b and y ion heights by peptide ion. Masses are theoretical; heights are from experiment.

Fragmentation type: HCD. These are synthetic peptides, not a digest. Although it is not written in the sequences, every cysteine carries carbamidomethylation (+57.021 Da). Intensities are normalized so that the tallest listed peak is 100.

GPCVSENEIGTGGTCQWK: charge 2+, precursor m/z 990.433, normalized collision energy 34
147.11 14 y(1)
155.08 26 b(2)
315.11 100 b(3)
333.19 21 y(2)
414.18 10 b(4)
501.21 9 b(5)
621.28 23 y(4)
722.33 15 y(5)
779.35 15 y(6)
836.37 38 y(7)
873.34 9 b(8)
937.42 21 y(8)
994.44 95 y(9)
1107.53 48 y(10)
1236.57 22 y(11)
1350.61 18 y(12)
1479.65 7 y(13)
1566.69 29 y(14)

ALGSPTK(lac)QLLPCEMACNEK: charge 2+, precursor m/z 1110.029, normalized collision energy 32
147.11 33 y(1)
185.13 45 b(2)
242.15 26 b(3)
276.16 13 y(2)
329.18 56 b(4)
390.20 46 y(3)
426.23 15 b(5)
527.28 100 b(6)
727.40 69 b(7)
855.46 18 b(8)
968.54 87 b(9)
972.45 3 b(17)^2
1081.63 68 b(10)
1890.88 1 y(15)

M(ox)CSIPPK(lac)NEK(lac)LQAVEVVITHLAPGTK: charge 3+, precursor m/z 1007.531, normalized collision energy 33
147.11 5 y(1)
248.16 4 y(2)
305.18 4 y(3)
402.23 59 y(4)
473.27 27 y(5)
568.35 3 y(11)^2
586.36 11 y(6)
723.41 15 y(7)
824.46 20 y(8)
937.55 18 y(9)
938.55 8 y(17)^2
1036.61 17 y(10)
1135.68 10 y(11)
1160.15 4 y(20)^2
1208.68 15 y(21)^2
1257.20 100 y(22)^2
1264.73 17 y(12)
1363.79 7 y(13)
1387.22 5 b(24)^2
1434.83 9 y(14)
1562.89 6 y(15)
1675.97 4 y(16)

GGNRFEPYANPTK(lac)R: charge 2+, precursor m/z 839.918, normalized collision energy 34
175.12 45 y(1)
375.24 5 y(2)
385.19 15 b(4)
496.73 3 b(9)^2
532.26 4 b(5)
573.34 20 y(4)
661.31 44 b(6)
687.38 10 y(5)
725.88 4 y(11)^2
758.42 9 y(6)
921.42 9 b(8)
992.46 15 b(9)
1018.53 100 y(8)
1106.50 40 b(10)
1147.57 16 y(9)
1294.64 20 y(10)
1304.60 11 b(12)
1504.72 12 b(13)

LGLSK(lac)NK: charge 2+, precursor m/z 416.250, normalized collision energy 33
147.11 19 y(1)
171.11 66 b(2)
261.16 36 y(2)
284.20 3 b(3)
461.27 23 y(3)
548.30 52 y(4)
661.39 21 y(5)
718.41 100 y(6)

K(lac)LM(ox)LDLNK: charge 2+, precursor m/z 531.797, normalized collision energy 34
147.11 38 y(1)
261.16 55 y(2)
314.21 51 b(2)
374.24 38 y(3)
375.20 2 y(6)^2
431.74 3 y(7)^2
461.24 45 b(3)
489.27 27 y(4)
574.33 11 b(4)
602.35 44 y(5)
689.35 28 b(5)
749.39 100 y(6)
802.44 5 b(6)
862.47 41 y(7)

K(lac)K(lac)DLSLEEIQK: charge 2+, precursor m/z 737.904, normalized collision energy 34
147.11 13 y(1)
275.17 27 y(2)
388.26 24 y(3)
401.24 41 b(2)
479.76 2 b(7)^2
516.27 66 b(3)
517.30 19 y(4)
629.35 14 b(4)
637.85 2 y(10)^2
646.34 20 y(5)
716.38 7 b(5)
759.42 15 y(6)
829.47 8 b(6)
846.46 42 y(7)
958.51 8 b(7)
959.54 27 y(8)
1074.57 100 y(9)
1087.55 12 b(8)
1200.64 2 b(9)
1274.68 29 y(10)

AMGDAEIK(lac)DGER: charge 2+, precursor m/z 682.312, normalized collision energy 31
175.12 100 y(1)
203.08 91 b(2)
304.16 24 y(2)
361.18 74 y(3)
375.13 3 b(4)
395.21 98 y(6)^2
476.21 52 y(4)
495.25 27 y(8)^2
575.21 18 b(6)
581.27 11 y(10)^2
595.26 6 b(11)^2
676.33 54 y(5)
789.41 55 y(6)
888.41 13 b(8)
918.45 40 y(7)
989.49 60 y(8)
1104.52 13 y(9)
1161.54 55 y(10)